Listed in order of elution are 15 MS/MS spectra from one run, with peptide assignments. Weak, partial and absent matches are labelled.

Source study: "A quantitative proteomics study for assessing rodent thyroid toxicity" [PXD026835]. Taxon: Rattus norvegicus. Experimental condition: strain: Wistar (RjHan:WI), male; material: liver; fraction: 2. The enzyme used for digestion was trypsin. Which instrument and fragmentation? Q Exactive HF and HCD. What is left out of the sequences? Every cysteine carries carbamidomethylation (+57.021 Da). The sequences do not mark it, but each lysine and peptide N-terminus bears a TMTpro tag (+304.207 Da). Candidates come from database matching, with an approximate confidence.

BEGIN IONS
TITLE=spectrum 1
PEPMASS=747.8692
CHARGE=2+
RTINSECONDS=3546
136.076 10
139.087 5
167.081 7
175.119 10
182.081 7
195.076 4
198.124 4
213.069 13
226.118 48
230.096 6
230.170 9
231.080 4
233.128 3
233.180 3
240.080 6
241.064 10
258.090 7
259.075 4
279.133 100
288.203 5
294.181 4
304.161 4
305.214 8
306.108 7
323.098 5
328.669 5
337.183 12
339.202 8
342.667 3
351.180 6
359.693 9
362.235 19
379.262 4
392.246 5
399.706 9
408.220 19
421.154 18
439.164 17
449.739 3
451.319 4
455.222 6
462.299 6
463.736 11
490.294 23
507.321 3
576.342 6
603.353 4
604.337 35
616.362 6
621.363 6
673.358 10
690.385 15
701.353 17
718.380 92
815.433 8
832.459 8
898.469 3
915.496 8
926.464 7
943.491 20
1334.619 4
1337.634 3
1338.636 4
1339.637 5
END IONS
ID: GQNNPQICPY 99%
Explained peaks: 136.076: imm(Y) | 182.081: y1 | 198.124: int(PQ-CO) | 226.118: int(PQ) | 230.096: int(CP-CO) | 258.090: int(CP) | 279.133: y2 | 305.214: whole tag | 339.202: int(PQI) | 362.235: b1 | 421.154: y3-H2O | 439.164: y3 | 462.299: a2 | 490.294: b2 | 576.342: a3 | 604.337: b3 | 690.385: a4 | 701.353: b4-NH3 | 718.380: b4 | 815.433: b5 | 915.496: a6 | 926.464: b6-NH3 | 943.491: b6

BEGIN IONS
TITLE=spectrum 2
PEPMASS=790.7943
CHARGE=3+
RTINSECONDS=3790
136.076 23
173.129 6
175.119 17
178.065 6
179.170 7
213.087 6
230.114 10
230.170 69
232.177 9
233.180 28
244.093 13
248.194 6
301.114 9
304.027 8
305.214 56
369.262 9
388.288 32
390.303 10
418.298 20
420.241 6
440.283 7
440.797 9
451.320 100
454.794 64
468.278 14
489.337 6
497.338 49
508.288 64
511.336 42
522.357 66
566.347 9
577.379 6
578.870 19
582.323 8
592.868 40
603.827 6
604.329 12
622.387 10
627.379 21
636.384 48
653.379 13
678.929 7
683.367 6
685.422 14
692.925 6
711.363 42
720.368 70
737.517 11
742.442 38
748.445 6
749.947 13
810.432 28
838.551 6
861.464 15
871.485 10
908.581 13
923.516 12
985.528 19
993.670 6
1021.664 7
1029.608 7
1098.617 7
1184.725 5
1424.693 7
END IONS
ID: KGNIYSINEGYAK as its M+1 isotope 99%
Explained peaks: 136.076: imm(Y) | 244.093: int(NE) | 301.114: int(NEG) | 305.214: whole tag | 369.262: b1++ | 451.320: y1 | 454.794: b3++ | 511.336: b4++ | 522.357: y2 | 592.868: b5++ | 627.379: b6-H2O++ | 636.384: b6++ | 685.422: y3 | 692.925: b7++ | 737.517: b1 | 742.442: y4 | 749.947: b8++ | 871.485: y5 | 908.581: b3 | 985.528: y6 | 993.670: a4 | 1021.664: b4 | 1098.617: y7 | 1184.725: b5

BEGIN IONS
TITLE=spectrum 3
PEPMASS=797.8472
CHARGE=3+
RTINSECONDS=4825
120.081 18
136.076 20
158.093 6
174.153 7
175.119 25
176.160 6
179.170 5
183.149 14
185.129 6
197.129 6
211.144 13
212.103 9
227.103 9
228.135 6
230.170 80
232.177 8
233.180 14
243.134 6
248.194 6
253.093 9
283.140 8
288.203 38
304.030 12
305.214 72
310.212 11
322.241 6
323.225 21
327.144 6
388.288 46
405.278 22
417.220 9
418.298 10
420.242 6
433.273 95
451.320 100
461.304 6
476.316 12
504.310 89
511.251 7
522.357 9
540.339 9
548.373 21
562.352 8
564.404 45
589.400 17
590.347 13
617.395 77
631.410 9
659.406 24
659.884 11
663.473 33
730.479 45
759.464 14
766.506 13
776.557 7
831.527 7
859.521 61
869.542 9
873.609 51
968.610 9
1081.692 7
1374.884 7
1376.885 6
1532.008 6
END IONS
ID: QAILEPEKPIVLK as its M+1 isotope 99%
Explained peaks: 183.149: int(PI-CO) | 185.129: int(AI) | 211.144: int(PI) | 227.103: int(EP) | 243.134: int(LE) | 305.214: whole tag | 310.212: int(PIV) | 405.278: a1 | 433.273: b1 | 451.320: y1 | 476.316: a2 | 504.310: b2 | 562.352: int(EK) | 564.404: y2 | 589.400: a3 | 617.395: b3 | 659.406: int(PEK) | 663.473: y3 | 730.479: b4 | 759.464: b8++ | 766.506: y8++ | 776.557: y4 | 831.527: a5 | 859.521: b5 | 869.542: int(PEKPI) | 873.609: y5 | 968.610: int(PEKPIV) | 1532.008: y8

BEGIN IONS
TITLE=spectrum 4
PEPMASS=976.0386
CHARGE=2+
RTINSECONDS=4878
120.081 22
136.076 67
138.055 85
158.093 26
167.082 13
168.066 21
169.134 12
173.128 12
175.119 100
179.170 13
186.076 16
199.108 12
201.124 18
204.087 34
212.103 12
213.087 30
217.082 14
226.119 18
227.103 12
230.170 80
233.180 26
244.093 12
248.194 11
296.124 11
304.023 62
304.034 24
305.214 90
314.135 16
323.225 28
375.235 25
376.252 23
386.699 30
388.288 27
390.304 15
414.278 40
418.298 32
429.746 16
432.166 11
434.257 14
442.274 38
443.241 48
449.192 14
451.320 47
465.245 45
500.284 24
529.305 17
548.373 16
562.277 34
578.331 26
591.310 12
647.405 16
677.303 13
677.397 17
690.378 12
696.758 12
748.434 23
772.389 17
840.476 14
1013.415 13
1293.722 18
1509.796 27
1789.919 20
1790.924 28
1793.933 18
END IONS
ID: HSENILYVVSETVR as its M+1 isotope 99%
Explained peaks: 136.076: imm(Y) | 158.093: y1-NH3 | 175.119: y1 | 305.214: whole tag | 375.235: y3 | 414.278: a1 | 442.274: b1 | 529.305: b2 | 591.310: y5 | 690.378: y6 | 772.389: b4

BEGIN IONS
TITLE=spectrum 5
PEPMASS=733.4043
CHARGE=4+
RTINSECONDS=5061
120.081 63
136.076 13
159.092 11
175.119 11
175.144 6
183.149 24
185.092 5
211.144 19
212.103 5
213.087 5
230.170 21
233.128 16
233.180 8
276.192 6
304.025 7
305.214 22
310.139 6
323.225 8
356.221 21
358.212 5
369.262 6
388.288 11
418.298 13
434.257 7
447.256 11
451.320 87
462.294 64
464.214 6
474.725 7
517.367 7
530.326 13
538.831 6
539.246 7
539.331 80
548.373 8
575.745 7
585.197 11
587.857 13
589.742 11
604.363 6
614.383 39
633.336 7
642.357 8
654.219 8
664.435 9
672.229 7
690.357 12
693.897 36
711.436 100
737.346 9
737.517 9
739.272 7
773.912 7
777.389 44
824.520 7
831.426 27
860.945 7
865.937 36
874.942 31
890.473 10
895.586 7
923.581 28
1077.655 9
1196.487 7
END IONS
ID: KGEPGPPDCDSPLFLPYK as its M+1 isotope 99%
Explained peaks: 120.081: imm(F) | 136.076: imm(Y) | 183.149: int(PL-CO) | 185.092: int(SP) | 211.144: int(PL) | 213.087: int(PD) | 305.214: whole tag | 310.139: int(PPD) | 356.221: y3++ | 358.212: int(PLF) | 369.262: b1++ | 451.320: y1 | 462.294: b3++ | 464.214: int(PGPPD) | 530.326: b5-H2O++ | 539.331: b5++ | 585.197: int(PPDCD) | 587.857: b6++ | 614.383: y2 | 672.229: int(PPDCDS) | 693.897: b8++ | 711.436: y3 | 737.517: b1 | 773.912: b9++ | 824.520: y4 | 831.426: b10++ | 865.937: b11-H2O++ | 874.942: b11++ | 895.586: a3 | 923.581: b3 | 1077.655: b5

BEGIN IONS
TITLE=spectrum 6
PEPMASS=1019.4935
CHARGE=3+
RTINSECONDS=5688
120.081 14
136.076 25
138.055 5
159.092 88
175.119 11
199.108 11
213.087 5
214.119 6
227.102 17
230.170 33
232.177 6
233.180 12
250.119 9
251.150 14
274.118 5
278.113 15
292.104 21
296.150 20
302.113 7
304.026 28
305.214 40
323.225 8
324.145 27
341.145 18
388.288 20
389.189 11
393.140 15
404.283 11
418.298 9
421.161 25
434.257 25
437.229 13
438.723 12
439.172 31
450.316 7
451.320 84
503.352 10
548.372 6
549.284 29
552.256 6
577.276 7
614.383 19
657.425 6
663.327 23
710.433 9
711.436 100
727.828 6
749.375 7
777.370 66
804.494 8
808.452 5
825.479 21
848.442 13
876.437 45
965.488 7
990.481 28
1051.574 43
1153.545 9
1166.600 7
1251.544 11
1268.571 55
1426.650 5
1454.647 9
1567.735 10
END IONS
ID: EN(+0.98)NNVNYDWIHWDPENPYK 98%
Explained peaks: 136.076: imm(Y) | 159.092: imm(W) | 199.108: int(PE-CO) | 213.087: int(DP) | 214.119: int(NV) | 227.102: int(PE) | 250.119: int(NY-CO) | 251.150: int(IH) | 274.118: int(DW-CO) | 278.113: int(NY) | 296.150: int(HW-CO) | 302.113: int(DW) | 305.214: whole tag | 324.145: int(HW) | 341.145: int(PEN) | 393.140: int(NYD) | 434.257: b1 | 437.229: int(WIH) | 439.172: int(HWD) | 451.320: y1 | 549.284: b2 | 552.256: int(DWIH) | 614.383: y2 | 663.327: b3 | 711.436: y3 | 749.375: a4 | 777.370: b4 | 808.452: y4-NH3 | 825.479: y4 | 848.442: a5 | 876.437: b5 | 990.481: b6 | 1051.574: y6 | 1153.545: b7 | 1166.600: y7 | 1251.544: b8-NH3 | 1268.571: b8 | 1426.650: a9 | 1454.647: b9 | 1567.735: b10

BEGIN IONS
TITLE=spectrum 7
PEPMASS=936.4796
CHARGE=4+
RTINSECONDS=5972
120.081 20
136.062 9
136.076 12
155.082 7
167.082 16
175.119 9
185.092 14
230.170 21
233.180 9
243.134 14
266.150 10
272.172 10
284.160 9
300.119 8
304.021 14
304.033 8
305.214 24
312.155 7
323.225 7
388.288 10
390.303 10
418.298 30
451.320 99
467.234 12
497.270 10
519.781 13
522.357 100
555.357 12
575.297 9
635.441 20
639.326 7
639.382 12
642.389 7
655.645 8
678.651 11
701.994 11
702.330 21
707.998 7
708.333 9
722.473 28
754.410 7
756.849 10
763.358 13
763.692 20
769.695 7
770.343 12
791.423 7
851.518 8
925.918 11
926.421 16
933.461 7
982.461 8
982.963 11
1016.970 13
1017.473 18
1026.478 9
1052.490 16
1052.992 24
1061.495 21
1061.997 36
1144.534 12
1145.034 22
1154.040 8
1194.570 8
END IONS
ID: IHSMCPDCPHPVDLSAPSVLEAATESLAK as its M+2 isotope 90%
Explained peaks: 167.082: int(PS-H2O) | 185.092: int(PS) | 243.134: int(LE) | 266.150: int(PSV-H2O) | 284.160: int(PSV) | 305.214: whole tag | 312.155: int(PVD) | 390.303: a1 | 418.298: b1 | 451.320: y1 | 467.234: b5++ | 522.357: y2 | 555.357: b2 | 635.441: y3 | 642.389: b3 | 707.998: b16+++ | 708.333: b16+++ M+1 | 722.473: y4 | 770.343: b10++ | 851.518: y5 | 925.918: b13++ | 926.421: b13++ M+1 | 933.461: b5 | 982.461: b14++ | 982.963: b14++ M+1 | 1016.970: b15-H2O++ | 1017.473: b15-H2O++ M+1 | 1052.490: b16-H2O++ | 1052.992: b16-H2O++ M+1 | 1061.495: b16++ | 1061.997: b16++ M+1 | 1144.534: b18-H2O++ | 1145.034: b18-H2O++ M+1

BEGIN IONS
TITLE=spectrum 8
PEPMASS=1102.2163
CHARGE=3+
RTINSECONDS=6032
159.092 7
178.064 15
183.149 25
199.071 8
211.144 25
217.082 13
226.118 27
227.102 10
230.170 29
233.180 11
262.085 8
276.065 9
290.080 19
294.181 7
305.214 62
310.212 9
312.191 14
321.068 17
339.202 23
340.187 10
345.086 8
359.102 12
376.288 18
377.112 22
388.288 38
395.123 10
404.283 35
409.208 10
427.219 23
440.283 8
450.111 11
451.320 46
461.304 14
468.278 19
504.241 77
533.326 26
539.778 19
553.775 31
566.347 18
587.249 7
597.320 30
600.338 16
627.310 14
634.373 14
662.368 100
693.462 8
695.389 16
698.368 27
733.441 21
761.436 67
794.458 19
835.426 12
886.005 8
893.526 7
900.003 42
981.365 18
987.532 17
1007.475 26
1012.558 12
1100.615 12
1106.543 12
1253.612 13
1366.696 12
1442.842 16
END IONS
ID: YETHGDVFIKPQLWPLTDCCES as its M+1 isotope 99%
Explained peaks: 159.092: imm(W) | 217.082: y2-H2O | 294.181: int(PLT-H2O) | 305.214: whole tag | 312.191: int(PLT) | 339.202: int(PQL) | 377.112: y3-H2O | 395.123: y3 | 409.208: b4-H2O++ | 427.219: int(PLTD) | 440.283: a1 | 450.111: int(CCE) | 468.278: b1 | 504.241: b6++ | 553.775: b7++ | 587.249: int(PLTDC) | 597.320: b2 | 627.310: b8++ | 693.462: int(FIK) | 698.368: b3 | 835.426: b4 | 900.003: b10++ | 981.365: y8 | 1007.475: b6 | 1012.558: b12++ | 1106.543: b7 | 1253.612: b8 | 1366.696: b9

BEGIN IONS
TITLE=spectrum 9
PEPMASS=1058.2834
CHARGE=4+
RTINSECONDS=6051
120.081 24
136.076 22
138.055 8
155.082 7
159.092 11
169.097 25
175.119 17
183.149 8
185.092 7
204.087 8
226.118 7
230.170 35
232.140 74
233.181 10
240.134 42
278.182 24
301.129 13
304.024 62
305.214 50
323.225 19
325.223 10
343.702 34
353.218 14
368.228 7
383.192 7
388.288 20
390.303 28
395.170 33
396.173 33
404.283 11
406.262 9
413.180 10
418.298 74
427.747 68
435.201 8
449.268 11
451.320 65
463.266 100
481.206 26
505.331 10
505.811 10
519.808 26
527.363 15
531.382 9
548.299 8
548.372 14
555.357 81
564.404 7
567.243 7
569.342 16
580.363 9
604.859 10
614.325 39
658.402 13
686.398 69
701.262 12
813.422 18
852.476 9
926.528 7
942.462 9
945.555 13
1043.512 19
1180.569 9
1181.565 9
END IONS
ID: IHMPAALVANLCDDKYNWYYHTEAQPGLDGR as its M+3 isotope 95%
Explained peaks: 136.076: imm(Y) | 155.082: int(PG) | 159.092: imm(W) | 169.097: int(PA) | 175.119: y1 | 226.118: int(QP) | 232.140: y2 | 240.134: int(PAA) | 278.182: b2++ | 301.129: int(NW) | 305.214: whole tag | 343.702: b3++ | 353.218: int(PAAL) | 383.192: int(PGLD) | 390.303: a1 | 418.298: b1 | 427.747: b5++ | 463.266: b6++ | 519.808: b7++ | 527.363: a2 | 555.357: b2 | 569.342: b8++ | 604.859: b9++ | 614.325: y6 | 658.402: a3 | 686.398: b3 | 813.422: y8 | 942.462: y9 | 1043.512: y10 | 1180.569: y11 | 1181.565: y11 M+1

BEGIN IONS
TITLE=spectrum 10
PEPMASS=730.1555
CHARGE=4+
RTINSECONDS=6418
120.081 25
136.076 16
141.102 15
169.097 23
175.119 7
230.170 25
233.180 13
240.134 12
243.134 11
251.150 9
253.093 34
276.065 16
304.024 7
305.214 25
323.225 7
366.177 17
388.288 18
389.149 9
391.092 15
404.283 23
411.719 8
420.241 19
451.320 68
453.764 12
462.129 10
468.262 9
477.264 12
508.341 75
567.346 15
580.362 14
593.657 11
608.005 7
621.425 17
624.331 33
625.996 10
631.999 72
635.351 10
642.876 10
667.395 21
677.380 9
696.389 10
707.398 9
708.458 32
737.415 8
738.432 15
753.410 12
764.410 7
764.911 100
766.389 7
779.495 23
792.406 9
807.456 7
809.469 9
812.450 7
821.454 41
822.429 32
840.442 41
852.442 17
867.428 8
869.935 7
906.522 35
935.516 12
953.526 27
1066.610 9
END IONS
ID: GVTPFM(+15.99)IFFKDGLEMEK 45%
Explained peaks: 120.081: imm(F) | 305.214: whole tag | 411.719: y4-H2O++ | 451.320: y1 | 468.262: y5-H2O++ | 477.264: y5++ | 580.362: y2 | 822.429: y4-H2O | 840.442: y4 | 935.516: b6-H2O | 953.526: b6 | 1066.610: b7

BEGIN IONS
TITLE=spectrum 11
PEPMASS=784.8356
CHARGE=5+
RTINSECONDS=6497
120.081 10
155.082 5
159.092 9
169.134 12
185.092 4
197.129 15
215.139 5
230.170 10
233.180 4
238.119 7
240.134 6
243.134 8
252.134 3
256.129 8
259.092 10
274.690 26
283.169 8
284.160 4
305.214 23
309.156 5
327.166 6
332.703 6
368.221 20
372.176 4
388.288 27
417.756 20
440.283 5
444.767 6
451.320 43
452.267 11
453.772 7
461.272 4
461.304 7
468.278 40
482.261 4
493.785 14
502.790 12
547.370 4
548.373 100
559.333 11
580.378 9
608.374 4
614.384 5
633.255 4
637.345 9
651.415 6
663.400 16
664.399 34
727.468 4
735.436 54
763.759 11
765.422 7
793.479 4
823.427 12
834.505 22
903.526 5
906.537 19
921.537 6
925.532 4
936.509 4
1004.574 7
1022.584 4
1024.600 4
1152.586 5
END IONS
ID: YPVAVSTLEEMAPGTAFKPVIGDSSVDPK as its M+2 isotope 90%
Explained peaks: 120.081: imm(F) | 155.082: int(PG) | 169.134: int(PV-CO) | 197.129: int(PV) | 215.139: int(TL) | 238.119: int(PGT-H2O) | 243.134: int(LE) | 256.129: int(PGT) | 259.092: int(EE) | 274.690: y2++ | 305.214: whole tag | 327.166: int(APGT) | 372.176: int(LEE) | 440.283: a1 | 451.320: y1 | 468.278: b1 | 482.261: int(PVIGD) | 548.373: y2 | 580.378: int(FK) | 651.415: int(AFK) | 663.400: y3 | 664.399: b3 | 735.436: b4 | 834.505: b5 | 903.526: b6-H2O | 906.537: int(PGTAFK) | 921.537: b6 | 1004.574: b7-H2O | 1022.584: b7

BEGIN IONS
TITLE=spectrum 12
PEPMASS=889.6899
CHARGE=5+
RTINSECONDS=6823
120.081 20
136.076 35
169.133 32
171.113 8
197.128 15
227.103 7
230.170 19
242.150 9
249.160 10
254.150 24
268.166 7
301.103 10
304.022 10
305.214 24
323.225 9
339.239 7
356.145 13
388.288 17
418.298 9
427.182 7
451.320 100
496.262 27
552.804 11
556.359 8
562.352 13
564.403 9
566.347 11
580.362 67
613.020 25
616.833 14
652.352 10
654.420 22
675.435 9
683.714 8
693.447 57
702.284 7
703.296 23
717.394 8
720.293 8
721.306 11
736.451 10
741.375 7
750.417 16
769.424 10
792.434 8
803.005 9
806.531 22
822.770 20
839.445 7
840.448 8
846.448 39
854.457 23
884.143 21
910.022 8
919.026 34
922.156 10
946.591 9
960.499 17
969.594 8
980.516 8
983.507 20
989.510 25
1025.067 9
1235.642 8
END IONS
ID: ESGYLHIQATKPDTVGCALNDSPVGLAAYILEK as its M+1 isotope 98%
Explained peaks: 136.076: imm(Y) | 169.133: int(PV-CO) | 171.113: int(GL) | 197.128: int(PV) | 242.150: int(IQ) | 254.150: int(PVG) | 305.214: whole tag | 451.320: y1 | 496.262: b6++ | 552.804: b7++ | 562.352: y2-H2O | 580.362: y2 | 613.020: b11+++ | 616.833: b8++ | 652.352: b9++ | 675.435: y3-H2O | 683.714: b13+++ | 693.447: y3 | 717.394: b14+++ | 741.375: b4 | 750.417: b15+++ | 769.424: b16+++ | 806.531: y4 | 822.770: b17+++ | 846.448: b18+++ | 854.457: b5 | 884.143: b19+++ | 910.022: b11-H2O++ | 919.026: b11++ | 922.156: b20+++ | 960.499: b21+++ | 969.594: y5 | 989.510: b22+++ | 1025.067: b13++

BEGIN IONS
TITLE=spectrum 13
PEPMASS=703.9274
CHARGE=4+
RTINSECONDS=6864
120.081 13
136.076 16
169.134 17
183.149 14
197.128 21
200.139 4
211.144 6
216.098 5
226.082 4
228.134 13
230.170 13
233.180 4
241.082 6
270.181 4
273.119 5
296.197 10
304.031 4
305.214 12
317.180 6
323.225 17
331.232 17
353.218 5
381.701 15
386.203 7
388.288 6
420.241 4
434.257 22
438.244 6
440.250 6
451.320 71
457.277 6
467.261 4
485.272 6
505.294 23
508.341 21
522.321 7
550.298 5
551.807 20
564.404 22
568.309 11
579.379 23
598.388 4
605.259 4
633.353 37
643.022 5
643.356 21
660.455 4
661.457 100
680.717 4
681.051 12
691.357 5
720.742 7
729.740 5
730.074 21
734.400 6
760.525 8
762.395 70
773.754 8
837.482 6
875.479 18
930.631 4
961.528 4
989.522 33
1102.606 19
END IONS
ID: EAQELNLPVVGSQLVGLVPLK as its M+1 isotope 99%
Explained peaks: 169.134: int(PV-CO) | 183.149: int(LP-CO) | 197.128: int(PV) | 200.139: int(LN-CO) | 211.144: int(LP) | 216.098: int(SQ) | 228.134: int(LN) | 270.181: int(LVG) | 273.119: int(GSQ) | 296.197: int(PVV) | 305.214: whole tag | 331.232: y3++ | 353.218: int(PVVG) | 386.203: int(GSQL) | 434.257: b1 | 440.250: int(PVVGS) | 451.320: y1 | 505.294: b2 | 564.404: y2 | 568.309: int(PVVGSQ) | 633.353: b3 | 661.457: y3 | 734.400: a4 | 760.525: y4 | 762.395: b4 | 875.479: b5 | 930.631: y6 | 961.528: a6 | 989.522: b6 | 1102.606: b7

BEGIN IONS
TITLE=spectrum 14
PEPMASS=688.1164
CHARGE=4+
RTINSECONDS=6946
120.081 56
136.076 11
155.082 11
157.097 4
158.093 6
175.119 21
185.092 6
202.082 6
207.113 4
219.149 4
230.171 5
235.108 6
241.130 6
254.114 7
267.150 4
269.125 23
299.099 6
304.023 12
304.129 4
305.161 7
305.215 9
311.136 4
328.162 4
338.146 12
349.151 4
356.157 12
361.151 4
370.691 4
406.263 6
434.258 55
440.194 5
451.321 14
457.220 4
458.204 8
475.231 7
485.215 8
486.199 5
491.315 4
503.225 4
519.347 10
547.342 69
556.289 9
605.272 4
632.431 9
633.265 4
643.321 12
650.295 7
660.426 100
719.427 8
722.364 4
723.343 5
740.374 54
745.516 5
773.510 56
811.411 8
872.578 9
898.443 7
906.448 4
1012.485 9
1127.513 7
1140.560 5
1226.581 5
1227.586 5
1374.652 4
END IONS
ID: EILLVPGNSFFVDNSAPSSFFR as its M+2 isotope 99%
Explained peaks: 120.081: imm(F) | 155.082: int(PG) | 157.097: int(PS-CO) | 158.093: y1-NH3 | 175.119: y1 | 185.092: int(PS) | 202.082: int(NS) | 207.113: int(SF-CO) | 235.108: int(SF) | 269.125: int(PGN) | 305.161: y2-NH3 | 305.215: whole tag | 349.151: int(NSF) | 356.157: int(PGNS) | 370.691: y6++ | 406.263: a1 | 434.258: b1 | 503.225: int(PGNSF) | 519.347: a2 | 547.342: b2 | 556.289: y4 | 632.431: a3 | 643.321: y5 | 650.295: int(PGNSFF) | 660.426: b3 | 722.364: y6-H2O | 723.343: y6-NH3 | 740.374: y6 | 745.516: a4 | 773.510: b4 | 811.411: y7 | 872.578: b5 | 898.443: y8 | 1012.485: y9 | 1127.513: y10 | 1226.581: y11 | 1227.586: y11 M+1

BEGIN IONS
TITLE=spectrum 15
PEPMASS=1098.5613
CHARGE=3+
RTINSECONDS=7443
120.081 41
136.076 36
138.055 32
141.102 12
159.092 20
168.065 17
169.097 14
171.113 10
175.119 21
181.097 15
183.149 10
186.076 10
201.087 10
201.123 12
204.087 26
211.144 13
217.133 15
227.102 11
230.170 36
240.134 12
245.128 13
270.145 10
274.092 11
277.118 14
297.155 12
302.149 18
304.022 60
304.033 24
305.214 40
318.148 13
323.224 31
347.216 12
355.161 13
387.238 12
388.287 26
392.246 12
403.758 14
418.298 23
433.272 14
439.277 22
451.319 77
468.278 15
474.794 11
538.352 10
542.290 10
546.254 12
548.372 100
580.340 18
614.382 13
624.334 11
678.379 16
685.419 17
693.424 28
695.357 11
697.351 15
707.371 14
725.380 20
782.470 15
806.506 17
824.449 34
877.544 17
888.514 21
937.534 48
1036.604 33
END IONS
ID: STMTVLVPTAFEWFEEWQEEPK as its M+1 isotope 85%
Explained peaks: 120.081: imm(F) | 159.092: imm(W) | 270.145: int(PTA) | 305.214: whole tag | 392.246: b1 | 451.319: y1 | 546.254: int(PTAFE) | 548.372: y2 | 624.334: b3 | 707.371: b4-H2O | 725.380: b4 | 824.449: b5 | 937.534: b6 | 1036.604: b7